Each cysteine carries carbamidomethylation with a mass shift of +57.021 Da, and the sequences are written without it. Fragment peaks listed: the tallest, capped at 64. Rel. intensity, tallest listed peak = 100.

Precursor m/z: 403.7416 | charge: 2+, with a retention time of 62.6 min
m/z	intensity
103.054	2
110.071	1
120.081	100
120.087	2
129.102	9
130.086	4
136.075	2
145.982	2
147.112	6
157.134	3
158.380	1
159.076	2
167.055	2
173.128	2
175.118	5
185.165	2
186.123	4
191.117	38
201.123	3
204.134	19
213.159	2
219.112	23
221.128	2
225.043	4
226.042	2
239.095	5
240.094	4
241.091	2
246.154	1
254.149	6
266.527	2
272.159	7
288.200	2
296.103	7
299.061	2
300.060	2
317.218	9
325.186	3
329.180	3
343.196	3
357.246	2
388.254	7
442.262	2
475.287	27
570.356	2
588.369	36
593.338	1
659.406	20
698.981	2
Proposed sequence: FAISALGK
Posterior probability: 99%
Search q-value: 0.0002 | Neutral mass: 805.469 Da
Peak assignments:
103.054	2	?
110.071	1	?
120.081	100	imm. F
120.087	2	?
129.102	9	y1-H2O
130.086	4	y1-NH3
136.075	2	?
145.982	2	?
147.112	6	y1
157.134	3	?
158.380	1	?
159.076	2	internal-SA
167.055	2	?
173.128	2	internal-IS-CO
175.118	5	?
185.165	2	?
186.123	4	y2-H2O
191.117	38	a2
201.123	3	internal-IS
204.134	19	y2
213.159	2	?
219.112	23	b2
221.128	2	?
225.043	4	?
226.042	2	?
239.095	5	?
240.094	4	?
241.091	2	?
246.154	1	?
254.149	6	internal-AIS-H2O
266.527	2	?
272.159	7	internal-AIS
288.200	2	?
296.103	7	?
299.061	2	?
300.060	2	?
317.218	9	y3
325.186	3	?
329.180	3	internal-SALG
343.196	3	internal-AISA
357.246	2	?
388.254	7	y4
442.262	2	?
475.287	27	y5
570.356	2	y6-H2O
588.369	36	y6
593.338	1	?
659.406	20	y7
698.981	2	?

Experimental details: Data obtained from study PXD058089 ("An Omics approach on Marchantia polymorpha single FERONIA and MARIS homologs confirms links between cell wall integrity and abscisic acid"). organism=Marchantia polymorpha. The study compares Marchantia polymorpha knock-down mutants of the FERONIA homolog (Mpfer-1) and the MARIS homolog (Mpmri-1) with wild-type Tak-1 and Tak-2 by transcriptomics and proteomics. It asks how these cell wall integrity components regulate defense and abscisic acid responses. Sample conditions: run type: fraction series; material: thallus with rhizoids; pooled conditions: Tak-1, Tak-2, Mpfer-1, Mpmri-1; extract: strong cation exchange fractionation; fraction: SCX fraction 8. Digestion of the proteins employed trypsin. Spectra from Q Exactive Plus, fragmentation method HCD.